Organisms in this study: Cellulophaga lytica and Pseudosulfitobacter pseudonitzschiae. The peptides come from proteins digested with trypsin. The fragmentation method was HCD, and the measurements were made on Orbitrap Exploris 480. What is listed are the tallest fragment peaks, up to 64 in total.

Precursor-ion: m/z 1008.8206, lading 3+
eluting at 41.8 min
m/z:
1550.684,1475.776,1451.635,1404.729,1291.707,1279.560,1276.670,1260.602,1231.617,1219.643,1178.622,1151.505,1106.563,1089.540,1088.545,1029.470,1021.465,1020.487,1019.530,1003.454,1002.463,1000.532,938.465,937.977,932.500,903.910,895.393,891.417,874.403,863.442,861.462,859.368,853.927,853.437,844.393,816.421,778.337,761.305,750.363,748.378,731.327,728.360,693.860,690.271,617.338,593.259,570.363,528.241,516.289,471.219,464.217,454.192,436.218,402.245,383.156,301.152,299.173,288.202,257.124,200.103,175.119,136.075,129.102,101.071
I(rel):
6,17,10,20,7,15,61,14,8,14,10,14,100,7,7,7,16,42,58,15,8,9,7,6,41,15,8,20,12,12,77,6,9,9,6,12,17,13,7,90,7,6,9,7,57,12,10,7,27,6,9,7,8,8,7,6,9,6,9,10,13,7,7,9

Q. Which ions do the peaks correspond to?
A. y1 = 175.119, y2 = 288.202, y3 = 402.245, y4 = 516.289, y5 = 617.338, y6 = 748.378, y7 = 861.462, y8 = 932.500, y9 = 1019.530, y10 = 1106.563, y11 = 1219.643, y12 = 1276.670, y13 = 1404.729, y14 = 1475.776, b5 = 464.217, b6 = 593.259, b8 = 778.337, b9 = 891.417, b11 = 1151.505, b12 = 1279.560, y10-H2O = 1088.545, y10-NH3 = 1089.540, y13-H2O++ = 693.860, b7-NH3 = 690.271, b8-NH3 = 761.305, b9-NH3 = 874.403, b10-H2O = 1002.463, a5 = 436.218, AQ internal = 200.103, AQG internal = 257.124, NAL internal = 299.173, SGGV internal = 301.152, Imm-Q = 101.071, Imm-Y = 136.075

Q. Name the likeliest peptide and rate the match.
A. YSGGVENALEMQNGVAQGLSSAIMTNNLR
Probability correct: 0.99
Runners-up: nothing close